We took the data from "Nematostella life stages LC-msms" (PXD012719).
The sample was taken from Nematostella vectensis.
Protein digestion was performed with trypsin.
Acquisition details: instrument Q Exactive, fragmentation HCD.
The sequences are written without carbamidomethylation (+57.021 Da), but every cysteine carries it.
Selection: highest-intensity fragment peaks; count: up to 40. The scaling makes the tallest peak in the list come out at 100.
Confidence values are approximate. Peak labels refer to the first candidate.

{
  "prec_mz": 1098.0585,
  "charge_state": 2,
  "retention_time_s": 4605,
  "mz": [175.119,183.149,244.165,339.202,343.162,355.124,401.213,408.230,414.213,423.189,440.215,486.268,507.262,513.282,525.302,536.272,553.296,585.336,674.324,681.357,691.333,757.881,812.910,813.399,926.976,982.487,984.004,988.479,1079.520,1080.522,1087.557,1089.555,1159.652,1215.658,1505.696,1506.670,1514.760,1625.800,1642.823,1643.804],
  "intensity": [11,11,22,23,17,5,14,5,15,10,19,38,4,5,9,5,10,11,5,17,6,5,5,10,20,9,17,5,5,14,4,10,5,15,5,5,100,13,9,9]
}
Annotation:
m/z 175.119: y1 +R
m/z 401.213: y3 +PE
m/z 674.324: y5 +CL
m/z 988.479: y8 +NTV
m/z 1087.557: y9 +V
m/z 1215.658: y10 +K
m/z 1514.760: y13 +PSD
m/z 757.881: y13 2+
m/z 1642.823: y14 +Q
m/z 926.976: y16 2+ +PI
m/z 984.004: y17 2+ +N
m/z 343.162: b3 +LDN
m/z 440.215: b4 +P
m/z 553.296: b5 +I
m/z 681.357: b6 +Q
m/z 1625.800: y14-NH3
m/z 812.910: y14-H2O 2+
m/z 813.399: y14-NH3 2+
m/z 423.189: b4-NH3
m/z 536.272: b5-NH3
m/z 525.302: a5
m/z 1089.555: precursor-NH3 2+
m/z 339.202: int PIQ
Proposed peptide: LDNPIQPSDKVNTVCLPER [confident, 99%]
Modifications: only the fixed ones | Elemental formula: C93H155N27O32S | Precursor mass error: -1.3 ppm | Intensity explained: 67% | Cleavages seen: 11 of 18 | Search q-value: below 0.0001 | Neutral mass: 2194.102 Da | Stretches of unproven order: L1-D2, P7-D9, N12-V14, C15-L16, P17-E18